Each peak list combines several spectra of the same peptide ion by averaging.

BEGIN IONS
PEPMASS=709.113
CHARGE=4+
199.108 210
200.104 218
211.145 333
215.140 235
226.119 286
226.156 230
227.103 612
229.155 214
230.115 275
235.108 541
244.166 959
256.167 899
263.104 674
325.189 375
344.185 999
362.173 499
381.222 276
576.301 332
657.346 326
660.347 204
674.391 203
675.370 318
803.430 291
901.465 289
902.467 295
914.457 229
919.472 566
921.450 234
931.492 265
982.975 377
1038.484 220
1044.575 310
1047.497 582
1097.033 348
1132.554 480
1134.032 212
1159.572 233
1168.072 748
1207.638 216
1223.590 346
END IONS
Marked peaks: 244.17 is y2 +PK | 381.22 is y3 +H | 921.45 is y25+++ | 256.17 is b3 +ALA | 226.16 is y2-H2O | 1223.59 is b13-NH3
Candidate: ALALQAAVEGCVNHMWTISCLQLHPK (confidence 60%); alternatively other (confidence 40%)

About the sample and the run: The sample material stems from Escherichia coli. Dissociation method: HCD.